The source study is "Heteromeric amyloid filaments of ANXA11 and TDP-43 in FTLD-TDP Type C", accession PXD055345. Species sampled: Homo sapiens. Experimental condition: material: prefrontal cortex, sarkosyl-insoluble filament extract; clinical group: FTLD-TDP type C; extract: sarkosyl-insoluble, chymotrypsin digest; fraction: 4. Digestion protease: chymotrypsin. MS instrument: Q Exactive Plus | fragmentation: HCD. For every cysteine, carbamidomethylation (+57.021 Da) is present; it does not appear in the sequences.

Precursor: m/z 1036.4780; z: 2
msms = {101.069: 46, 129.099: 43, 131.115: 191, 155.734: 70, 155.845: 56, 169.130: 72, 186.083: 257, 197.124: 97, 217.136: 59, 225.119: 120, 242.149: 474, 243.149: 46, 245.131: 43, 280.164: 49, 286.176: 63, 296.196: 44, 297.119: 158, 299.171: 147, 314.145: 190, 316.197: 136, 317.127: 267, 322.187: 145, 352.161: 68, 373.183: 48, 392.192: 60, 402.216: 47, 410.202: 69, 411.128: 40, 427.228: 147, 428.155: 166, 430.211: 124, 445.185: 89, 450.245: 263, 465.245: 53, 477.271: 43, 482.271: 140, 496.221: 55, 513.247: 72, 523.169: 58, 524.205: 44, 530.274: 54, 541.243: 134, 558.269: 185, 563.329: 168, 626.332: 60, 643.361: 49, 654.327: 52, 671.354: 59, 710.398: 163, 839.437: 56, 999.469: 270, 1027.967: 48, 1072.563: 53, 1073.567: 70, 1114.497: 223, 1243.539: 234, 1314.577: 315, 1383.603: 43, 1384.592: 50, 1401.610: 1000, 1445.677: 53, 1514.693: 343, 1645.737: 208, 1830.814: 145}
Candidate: LQGQMISAEDCEFIQRF (0.99)
Formula: C89H138N24O29S2
Theoretical neutral mass: 2070.9503 Da
Precursor error: -4.3 ppm
Intensity explained: 69%
Backbone bonds with an ion: 14 of 16
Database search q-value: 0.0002
Protein: V-type proton ATPase subunit H (ATP6V1H, Q9UI12)
Species: Homo sapiens
Observed mass: 2070.941 Da
Labelled peaks: {"217.136": "int(MI-CO)", "242.149": "b2", "245.131": "int(MI)", "299.171": "b3", "314.145": "int(QGQ)", "317.127": "int(GQM)", "322.187": "y2", "410.202": "b4-NH3", "427.228": "b4", "430.211": "int(GQMI)", "445.185": "int(QGQM)", "450.245": "y3", "530.274": "a5", "541.243": "b5-NH3", "558.269": "b5", "563.329": "y4", "643.361": "a6", "654.327": "b6-NH3", "671.354": "b6", "710.398": "y5", "839.437": "y6", "999.469": "y7", "1027.967": "parent-NH3²⁺", "1114.497": "y8", "1243.539": "y9", "1314.577": "y10", "1383.603": "y11-H2O", "1384.592": "y11-NH3", "1401.610": "y11", "1514.693": "y12", "1645.737": "y13", "1830.814": "y15"}